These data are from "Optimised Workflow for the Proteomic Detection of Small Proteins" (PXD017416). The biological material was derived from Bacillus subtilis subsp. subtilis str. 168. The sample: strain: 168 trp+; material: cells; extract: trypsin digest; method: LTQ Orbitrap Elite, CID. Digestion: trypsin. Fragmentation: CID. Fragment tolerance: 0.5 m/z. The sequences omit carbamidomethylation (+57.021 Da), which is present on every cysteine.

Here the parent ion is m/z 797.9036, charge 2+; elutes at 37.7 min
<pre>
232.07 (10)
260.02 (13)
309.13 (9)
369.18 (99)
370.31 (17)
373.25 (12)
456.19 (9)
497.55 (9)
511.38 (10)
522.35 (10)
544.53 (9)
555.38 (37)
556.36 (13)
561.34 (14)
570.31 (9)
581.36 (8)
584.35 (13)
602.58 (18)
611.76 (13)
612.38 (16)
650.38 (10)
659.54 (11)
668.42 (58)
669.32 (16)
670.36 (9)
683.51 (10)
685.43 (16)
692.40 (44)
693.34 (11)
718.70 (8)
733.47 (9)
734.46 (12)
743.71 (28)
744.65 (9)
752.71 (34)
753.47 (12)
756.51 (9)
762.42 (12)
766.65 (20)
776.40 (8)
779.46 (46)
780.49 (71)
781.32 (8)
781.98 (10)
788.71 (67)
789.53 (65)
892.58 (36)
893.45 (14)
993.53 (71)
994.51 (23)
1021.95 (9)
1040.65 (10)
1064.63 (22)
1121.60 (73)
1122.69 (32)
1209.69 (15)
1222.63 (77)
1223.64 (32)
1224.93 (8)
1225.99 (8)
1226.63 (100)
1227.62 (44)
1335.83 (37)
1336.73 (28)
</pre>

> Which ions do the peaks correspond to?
[(369.18, "y3 +PPR"), (555.38, "y5 +GE"), (692.40, "y6 +H"), (892.58, "y8 +VT"), (993.53, "y9 +T"), (497.55, "y9^2"), (1064.63, "y10 +A"), (1121.60, "y11 +G"), (561.34, "y11^2"), (1222.63, "y12 +T"), (1335.83, "y13 +I"), (668.42, "y13^2"), (260.02, "b2 +CV"), (373.25, "b3 +I"), (1040.65, "b10"), (1226.63, "b12 +GE"), (776.40, "y7-NH3"), (456.19, "b4-H2O"), (584.35, "b6-H2O"), (685.43, "b7-H2O"), (232.07, "a2"), (788.71, "prec-H2O^2"), (370.31, "y3 iso1"), (556.36, "y5 iso1"), (693.34, "y6 iso1"), (893.45, "y8 iso1"), (994.51, "y9 iso1"), (1122.69, "y11 iso1"), (1223.64, "y12 iso1"), (1227.62, "b12 iso1"), (1336.73, "y13 iso1")]

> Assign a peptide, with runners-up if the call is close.
CVITGATVTHGEPPR - 99%

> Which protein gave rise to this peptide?
ATP-dependent Clp protease ATP-binding subunit ClpX (clpX, P50866), residues 390 to 404.